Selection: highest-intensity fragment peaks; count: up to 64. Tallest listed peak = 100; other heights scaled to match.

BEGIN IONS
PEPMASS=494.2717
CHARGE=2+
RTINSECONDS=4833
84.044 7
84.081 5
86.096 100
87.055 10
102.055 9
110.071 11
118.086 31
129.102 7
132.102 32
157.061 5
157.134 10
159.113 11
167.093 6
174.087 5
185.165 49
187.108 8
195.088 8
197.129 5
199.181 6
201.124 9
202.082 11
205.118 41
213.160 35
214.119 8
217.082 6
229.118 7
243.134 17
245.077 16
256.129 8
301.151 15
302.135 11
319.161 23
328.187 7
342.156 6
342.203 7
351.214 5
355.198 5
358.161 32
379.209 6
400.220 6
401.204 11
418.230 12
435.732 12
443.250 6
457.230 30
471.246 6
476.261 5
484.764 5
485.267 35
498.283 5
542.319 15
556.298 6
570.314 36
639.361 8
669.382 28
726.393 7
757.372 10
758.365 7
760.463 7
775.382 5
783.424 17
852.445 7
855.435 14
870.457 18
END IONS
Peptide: VLEDIVNSV
Est. probability: 0.99
Other contenders: none close
Theoretical neutral mass: 986.5284 Da; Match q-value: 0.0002; Protein match: Zinc finger protein 646 (ZNF646, O15015); Location: 1007-1015; Taxon: Homo sapiens; Residues whose order the peaks leave open: V1-L2
Fragment annotation:
  118.086 y1
  205.118 y2
  319.161 y3
  418.230 y4
  775.382 y7
  213.160 b2
  342.203 b3
  457.230 b4
  570.314 b5
  669.382 b6
  783.424 b7
  870.457 b8
  187.108 y2-H2O
  301.151 y3-H2O
  302.135 y3-NH3
  400.220 y4-H2O
  401.204 y4-NH3
  757.372 y7-H2O
  758.365 y7-NH3
  852.445 b8-H2O
  185.165 a2
  542.319 a5
  485.267 p-H2O 2+
  174.087 int NS-CO
  201.124 int DI-CO
  202.082 int NS
  214.119 int VN
  217.082 int ED-CO
  229.118 int DI
  243.134 int LE
  245.077 int ED
  328.187 int DIV
  358.161 int LED
  471.246 int LEDI
  84.044 imm. E-H2O
  86.096 imm. L/I
  87.055 imm. N
  102.055 imm. E
Further peaks fit a co-eluting peptide: ALGHFLSEL [z=2] - y1 132.102, b4 379.209, b6 639.361, b7 726.393, b8 855.435

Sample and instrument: Sample organism: Homo sapiens. Enzyme field: none; sample not digested. Spectra were recorded on Orbitrap Fusion using HCD fragmentation.